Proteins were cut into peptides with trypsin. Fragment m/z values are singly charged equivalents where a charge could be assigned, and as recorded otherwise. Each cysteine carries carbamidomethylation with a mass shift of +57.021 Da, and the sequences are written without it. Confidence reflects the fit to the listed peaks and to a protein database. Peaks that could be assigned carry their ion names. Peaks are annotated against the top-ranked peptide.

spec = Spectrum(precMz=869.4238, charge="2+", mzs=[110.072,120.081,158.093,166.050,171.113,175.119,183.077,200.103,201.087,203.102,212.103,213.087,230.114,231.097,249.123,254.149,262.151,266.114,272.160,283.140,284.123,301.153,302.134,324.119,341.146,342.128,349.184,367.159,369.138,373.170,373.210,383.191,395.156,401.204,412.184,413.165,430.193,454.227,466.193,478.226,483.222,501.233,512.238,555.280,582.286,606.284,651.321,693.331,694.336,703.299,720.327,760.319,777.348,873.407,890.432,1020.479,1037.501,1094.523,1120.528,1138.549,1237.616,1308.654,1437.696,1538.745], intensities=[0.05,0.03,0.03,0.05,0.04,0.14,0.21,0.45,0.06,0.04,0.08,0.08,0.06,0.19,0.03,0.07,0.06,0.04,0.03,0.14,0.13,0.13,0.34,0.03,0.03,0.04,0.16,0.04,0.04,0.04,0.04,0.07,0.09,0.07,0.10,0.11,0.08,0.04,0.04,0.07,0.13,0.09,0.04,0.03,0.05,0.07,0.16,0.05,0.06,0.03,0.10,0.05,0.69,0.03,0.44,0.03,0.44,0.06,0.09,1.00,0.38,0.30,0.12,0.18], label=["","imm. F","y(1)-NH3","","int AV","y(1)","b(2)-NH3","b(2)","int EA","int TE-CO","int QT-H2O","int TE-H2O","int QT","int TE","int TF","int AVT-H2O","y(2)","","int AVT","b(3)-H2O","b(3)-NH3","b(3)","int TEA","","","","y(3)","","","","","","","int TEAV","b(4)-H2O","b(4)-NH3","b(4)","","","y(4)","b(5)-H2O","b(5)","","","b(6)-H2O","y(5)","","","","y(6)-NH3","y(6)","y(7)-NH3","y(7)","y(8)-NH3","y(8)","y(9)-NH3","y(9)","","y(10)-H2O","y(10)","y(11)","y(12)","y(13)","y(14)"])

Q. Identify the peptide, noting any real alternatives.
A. AQTEAVTFLGNQESSR
How sure: secure

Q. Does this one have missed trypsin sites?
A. No.